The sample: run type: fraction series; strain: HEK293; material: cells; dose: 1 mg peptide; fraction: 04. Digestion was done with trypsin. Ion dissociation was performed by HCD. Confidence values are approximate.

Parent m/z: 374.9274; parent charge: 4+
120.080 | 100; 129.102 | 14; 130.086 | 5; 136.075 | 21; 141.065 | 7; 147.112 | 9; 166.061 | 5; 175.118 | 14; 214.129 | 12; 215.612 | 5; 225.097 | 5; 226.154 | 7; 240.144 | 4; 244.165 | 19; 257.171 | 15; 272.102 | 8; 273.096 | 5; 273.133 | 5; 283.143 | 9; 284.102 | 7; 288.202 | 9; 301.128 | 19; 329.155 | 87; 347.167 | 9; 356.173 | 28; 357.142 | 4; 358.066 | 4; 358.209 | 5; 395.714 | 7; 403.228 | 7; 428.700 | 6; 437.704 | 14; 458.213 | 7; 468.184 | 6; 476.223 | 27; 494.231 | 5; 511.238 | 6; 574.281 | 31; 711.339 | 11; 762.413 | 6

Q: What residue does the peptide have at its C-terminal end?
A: Lysine, i.e. K.

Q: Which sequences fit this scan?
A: RGDFFYHSENPK
Match confidence: 99%
Alternatives: none close

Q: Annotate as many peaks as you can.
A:
mz,ion
120.080,immonium F
329.155,b3
574.281,y5
356.173,y6²⁺
476.223,b4
136.075,immonium Y
301.128,internal-YH
244.165,y2
437.704,y7²⁺
129.102,y1-H2O
214.129,b2
711.339,y6
147.112,y1
347.167,y6-H2O²⁺
458.213,b4-H2O
226.154,y2-H2O
511.238,y8²⁺
428.700,y7-H2O²⁺
468.184,internal-HSEN
273.133,internal-YH-CO
130.086,y1-NH3
358.209,y3
225.097,internal-HS

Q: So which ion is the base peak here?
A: The peak at m/z 120.080 is immonium F: the immonium ion of phenylalanine.

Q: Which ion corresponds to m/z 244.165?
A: m/z 244.165 = y2; the last 2 residues (PK), charge 1+.

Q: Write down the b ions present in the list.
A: b2, b3 and b4.